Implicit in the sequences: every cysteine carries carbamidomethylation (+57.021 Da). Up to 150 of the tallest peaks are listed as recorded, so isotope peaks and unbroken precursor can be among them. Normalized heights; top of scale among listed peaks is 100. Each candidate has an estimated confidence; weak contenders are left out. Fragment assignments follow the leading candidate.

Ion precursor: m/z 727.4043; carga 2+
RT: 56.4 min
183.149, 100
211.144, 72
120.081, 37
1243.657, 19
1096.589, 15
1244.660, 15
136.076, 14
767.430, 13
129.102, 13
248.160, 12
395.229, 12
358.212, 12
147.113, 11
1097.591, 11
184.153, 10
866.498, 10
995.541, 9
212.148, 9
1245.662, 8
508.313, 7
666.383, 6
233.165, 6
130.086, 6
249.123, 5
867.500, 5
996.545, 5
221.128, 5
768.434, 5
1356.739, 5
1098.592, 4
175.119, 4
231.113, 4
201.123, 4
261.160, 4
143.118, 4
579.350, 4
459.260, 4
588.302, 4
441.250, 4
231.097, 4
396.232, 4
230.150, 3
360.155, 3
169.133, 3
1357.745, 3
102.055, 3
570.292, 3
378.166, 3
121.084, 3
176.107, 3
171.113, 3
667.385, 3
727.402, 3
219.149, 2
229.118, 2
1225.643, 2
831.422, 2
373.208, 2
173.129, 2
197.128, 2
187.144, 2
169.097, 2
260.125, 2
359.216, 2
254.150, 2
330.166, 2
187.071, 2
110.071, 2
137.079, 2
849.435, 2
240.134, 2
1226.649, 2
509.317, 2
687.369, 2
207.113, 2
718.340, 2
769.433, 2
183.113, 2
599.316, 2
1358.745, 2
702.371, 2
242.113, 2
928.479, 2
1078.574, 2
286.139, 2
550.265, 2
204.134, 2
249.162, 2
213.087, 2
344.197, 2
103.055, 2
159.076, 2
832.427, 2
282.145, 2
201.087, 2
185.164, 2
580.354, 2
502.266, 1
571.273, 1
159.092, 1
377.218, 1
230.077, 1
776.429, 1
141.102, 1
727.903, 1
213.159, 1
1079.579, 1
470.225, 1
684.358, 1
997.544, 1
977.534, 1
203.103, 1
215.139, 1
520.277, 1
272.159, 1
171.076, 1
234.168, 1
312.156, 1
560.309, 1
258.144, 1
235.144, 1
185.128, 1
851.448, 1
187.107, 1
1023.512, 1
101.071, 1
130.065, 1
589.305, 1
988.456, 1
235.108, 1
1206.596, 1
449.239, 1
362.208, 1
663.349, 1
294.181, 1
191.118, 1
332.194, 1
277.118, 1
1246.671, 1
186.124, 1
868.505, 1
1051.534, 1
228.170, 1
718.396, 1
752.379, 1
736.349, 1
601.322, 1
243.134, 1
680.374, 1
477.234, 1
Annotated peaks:
y1 +K 147.113
y2 +T 248.160
y3 +F 395.229
y4 +L 508.313
y5 +A 579.350
y6 +S 666.383
y7 +T 767.430
y8 +V 866.498
y9 +E 995.541
y10 +T 1096.589
y11 +F 1243.657
y12 +L 1356.739
b2 +PL 211.144
b3 +F 358.212
b4 +T 459.260
b5 +E 588.302
b6 +V 687.369
y1-H2O 129.102
y1-NH3 130.086
y2-H2O 230.150
y3-H2O 377.218
y9-H2O 977.534
y10-H2O 1078.574
y11-H2O 1225.643
b4-H2O 441.250
b5-H2O 570.292
b9-H2O 928.479
a2 183.149
a5 560.309
precursor-H2O++ 718.396
precursor++ 727.402
internal-SA 159.076
internal-VT-CO 173.129
internal-VT-H2O 183.113
internal-AL 185.128
internal-VT 201.123
internal-TE-CO 203.103
internal-TE-H2O 213.087
internal-FT-CO 221.128
internal-EV 229.118
internal-TE 231.097
internal-FT-H2O 231.113
internal-LF-CO 233.165
internal-TSA-H2O 242.113
internal-FT 249.123
internal-SAL-H2O 254.150
internal-TSA 260.125
internal-LF 261.160
internal-SAL 272.159
internal-TEV-H2O 312.156
internal-TEV 330.166
internal-ALF 332.194
internal-LFT-H2O 344.197
internal-FTE-H2O 360.155
internal-LFT 362.208
internal-TSAL 373.208
internal-FTE 378.166
internal-FTEV 477.234
Imm-E 102.055
Imm-F 120.081
Imm-F M+1 121.084
a2 M+1 184.153
b2 M+1 212.148
internal-LF-CO M+1 234.168
y2 M+1 249.162
b3 M+1 359.216
y3 M+1 396.232
y4 M+1 509.317
y5 M+1 580.354
b5 M+1 589.305
y6 M+1 667.385
precursor++ M+1 727.903
y7 M+1 768.434
y7 M+2 769.433
y8 M+1 867.500
y8 M+2 868.505
y9 M+1 996.545
y9 M+2 997.544
y10-H2O M+1 1079.579
y10 M+1 1097.591
y10 M+2 1098.592
y11-H2O M+1 1226.649
y11 M+1 1244.660
y11 M+2 1245.662
y11 M+3 1246.671
y12 M+1 1357.745
y12 M+2 1358.745
Candidate peptides: {"PLFTEVTSALFTK": "99%"}
PTMs: none; Formula: C69H108N14O20; Calculated monoisotopic mass: 1452.7864 Da; Error: +5.2 ppm; Cleavages seen: 12 of 12; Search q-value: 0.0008; Source protein: Pyruvate flavodoxin/ferredoxin oxidoreductase domain protein (Cthe_2392, A3DI15); Observed mass: 1452.794 Da; Specificity: one end was not made by the enzyme

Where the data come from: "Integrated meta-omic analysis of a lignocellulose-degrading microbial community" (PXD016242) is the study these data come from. The protein sample was treated with trypsin for digestion. Fragmentation: HCD; instrument: Q Exactive.